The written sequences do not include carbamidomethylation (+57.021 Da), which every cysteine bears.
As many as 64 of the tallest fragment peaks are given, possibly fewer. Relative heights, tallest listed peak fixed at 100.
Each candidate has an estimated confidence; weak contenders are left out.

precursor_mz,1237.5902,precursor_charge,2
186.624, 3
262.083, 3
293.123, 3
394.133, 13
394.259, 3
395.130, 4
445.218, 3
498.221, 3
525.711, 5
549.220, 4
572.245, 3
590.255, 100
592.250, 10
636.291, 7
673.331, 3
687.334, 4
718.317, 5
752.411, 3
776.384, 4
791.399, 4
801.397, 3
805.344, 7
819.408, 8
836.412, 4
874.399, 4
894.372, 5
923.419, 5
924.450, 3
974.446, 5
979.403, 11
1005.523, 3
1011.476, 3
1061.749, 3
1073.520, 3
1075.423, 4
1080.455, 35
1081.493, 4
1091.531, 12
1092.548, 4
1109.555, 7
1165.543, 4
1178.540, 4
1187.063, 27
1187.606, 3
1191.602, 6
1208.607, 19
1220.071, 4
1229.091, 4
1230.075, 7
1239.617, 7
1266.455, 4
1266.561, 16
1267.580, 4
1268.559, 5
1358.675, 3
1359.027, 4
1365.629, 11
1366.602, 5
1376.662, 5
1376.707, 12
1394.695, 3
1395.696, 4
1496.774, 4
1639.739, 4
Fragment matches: [(262.083, "int. TC"), (394.133, "y3"), (572.245, "y5-H2O"), (590.255, "y5"), (636.291, "b6"), (718.317, "y6"), (805.344, "y7"), (836.412, "b8"), (979.403, "y9"), (1080.455, "y10"), (1091.531, "b11-H2O"), (1109.555, "b11"), (1191.602, "b12-NH3"), (1208.607, "b12"), (1229.091, "p-NH3++"), (1266.561, "y12"), (1365.629, "y13"), (1376.707, "b14-H2O"), (1394.695, "b14"), (1395.696, "b14 isotope")]
Possible peptides:
  QSSGLYSLSSVVSVTSSSQPVTCN | fairly high, 85%
Modified residues: only the fixed ones; Molecular formula: C102H168N28O41S; Calculated monoisotopic mass: 2473.1642 Da; Matched intensity: 58%; Backbone bonds with an ion: 10 of 23; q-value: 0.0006; Precursor neutral mass: 2473.166 Da; Peptide ends: one end was not made by the enzyme; Residues the ladder does not order: Q1-Y6, S7-L8, S9-V11, S13-V14, P20-V21, T22-N24

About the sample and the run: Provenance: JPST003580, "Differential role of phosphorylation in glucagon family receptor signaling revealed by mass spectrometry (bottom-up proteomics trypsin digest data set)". organism=Homo sapiens. Sample details: strain: FreeStyle 293-F; material: cells; treatment: vehicle (DMSO); time: 10 min. The peptides come from proteins digested with trypsin.